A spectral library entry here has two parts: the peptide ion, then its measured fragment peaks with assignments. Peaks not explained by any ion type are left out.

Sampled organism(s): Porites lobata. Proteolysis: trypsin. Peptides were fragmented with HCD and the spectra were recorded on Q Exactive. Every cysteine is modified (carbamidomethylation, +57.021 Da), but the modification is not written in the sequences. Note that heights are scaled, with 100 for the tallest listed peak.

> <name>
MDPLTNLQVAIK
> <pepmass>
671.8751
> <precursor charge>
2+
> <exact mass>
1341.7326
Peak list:
104.053 : 21 = M immonium
129.102 : 21 = y1-H2O
130.086 : 21 = y1-NH3
147.113 : 43 = y1
247.075 : 23 = b2
260.197 : 16 = y2
331.233 : 16 = y3
539.835 : 43 = y10-H2O++
548.840 : 92 = y10++
558.360 : 18 = y5
785.489 : 21 = y7
886.535 : 100 = y8
999.618 : 16 = y9
Certainty: near certain

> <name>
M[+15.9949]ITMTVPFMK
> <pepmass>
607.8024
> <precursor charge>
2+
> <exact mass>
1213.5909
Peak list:
84.081 : 7 = K-NH3 immonium
86.097 : 100 = L/I immonium
104.053 : 10 = M immonium
120.081 : 49 = F immonium
129.102 : 17 = y1-H2O
130.086 : 6 = y1-NH3
147.113 : 16 = y1
173.128 : 19 = TV-CO internal
187.144 : 7 = IT-CO internal
197.128 : 8 = b2-CH4SO
201.123 : 32 = TV internal
215.139 : 9 = IT internal
233.132 : 72 = a2
245.128 : 9 = PF internal
261.127 : 18 = b2
278.153 : 11 = y2
298.176 : 5 = b3-CH4SO
344.163 : 4 = b3-H2O
362.174 : 9 = b3
376.168 : 5 = PFM internal
522.274 : 47 = y4
722.390 : 8 = y6
853.430 : 7 = y7
954.479 : 19 = y8
Certainty: near certain

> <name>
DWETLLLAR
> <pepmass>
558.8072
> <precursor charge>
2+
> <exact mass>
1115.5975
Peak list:
84.045 : 10 = E-H2O immonium
86.097 : 100 = L/I immonium
88.040 : 6 = a1
102.055 : 13 = E immonium
159.092 : 12 = W immonium
175.119 : 21 = y1
187.144 : 5 = TL-CO internal
197.128 : 5 = TL-H2O internal
199.180 : 8 = LL-CO internal
215.139 : 5 = TL internal
227.175 : 6 = LL internal
246.156 : 13 = y2
274.118 : 82 = a2
284.103 : 26 = b2-H2O
302.113 : 37 = b2
359.240 : 14 = y3
431.156 : 6 = b3
472.324 : 27 = y4
585.408 : 19 = y5
686.456 : 46 = y6
797.487 : 11 = y7-H2O
815.498 : 53 = y7
Certainty: near certain

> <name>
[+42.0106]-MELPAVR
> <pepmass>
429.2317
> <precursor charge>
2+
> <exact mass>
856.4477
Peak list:
70.066 : 11 = P immonium
72.082 : 6 = V immonium
84.045 : 8 = E-H2O immonium
86.097 : 90 = L/I immonium
102.055 : 50 = E immonium
104.053 : 29 = M immonium
141.102 : 2 = PA-CO internal
146.063 : 57 = a1
169.097 : 5 = PA internal
174.058 : 69 = b1
175.119 : 18 = y1
215.139 : 13 = EL-CO internal
221.642 : 45 = y4++
225.123 : 2 = EL-H2O internal
243.134 : 7 = EL internal
257.161 : 3 = y2-NH3
268.165 : 2 = PAV internal
274.187 : 1 = y2
303.101 : 32 = b2
345.224 : 7 = y3
425.250 : 8 = y4-NH3
442.277 : 100 = y4
555.361 : 20 = y5
666.392 : 1 = y6-H2O
684.404 : 14 = y6
Certainty: near certain